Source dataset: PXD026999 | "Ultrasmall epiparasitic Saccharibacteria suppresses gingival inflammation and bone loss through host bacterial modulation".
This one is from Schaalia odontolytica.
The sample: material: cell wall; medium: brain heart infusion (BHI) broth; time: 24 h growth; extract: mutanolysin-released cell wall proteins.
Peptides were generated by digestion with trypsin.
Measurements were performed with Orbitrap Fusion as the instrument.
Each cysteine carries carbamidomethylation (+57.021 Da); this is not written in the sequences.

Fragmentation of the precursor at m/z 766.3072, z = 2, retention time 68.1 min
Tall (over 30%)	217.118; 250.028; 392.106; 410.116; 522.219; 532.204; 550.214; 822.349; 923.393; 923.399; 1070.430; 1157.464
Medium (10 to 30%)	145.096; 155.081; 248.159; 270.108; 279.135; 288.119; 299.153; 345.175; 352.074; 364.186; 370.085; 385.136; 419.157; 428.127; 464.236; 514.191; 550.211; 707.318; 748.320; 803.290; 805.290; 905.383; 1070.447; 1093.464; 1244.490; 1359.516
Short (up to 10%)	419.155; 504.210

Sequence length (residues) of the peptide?
It has 14 residues.

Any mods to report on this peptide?
Yes, the peptide bears oxidation on M6.

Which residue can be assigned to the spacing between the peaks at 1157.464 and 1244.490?
Spacing 87.026 -> serine (S), residue mass 87.032.

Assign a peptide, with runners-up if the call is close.
1. ATDSSM(ox)TDNESETK (prob. 99%)

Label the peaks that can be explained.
[(248.159, "y2"), (464.236, "y4"), (707.318, "y6"), (822.349, "y7"), (923.393, "y8"), (1070.430, "y9"), (1157.464, "y10"), (1244.490, "y11"), (1359.516, "y12"), (288.119, "b3"), (905.383, "y8-H2O"), (1093.464, "y10-CH4SO"), (155.081, "b2-H2O"), (270.108, "b3-H2O"), (145.096, "a2")]

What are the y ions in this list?
y2, y4, y6, y7, y8, y9, y10, y11 and y12.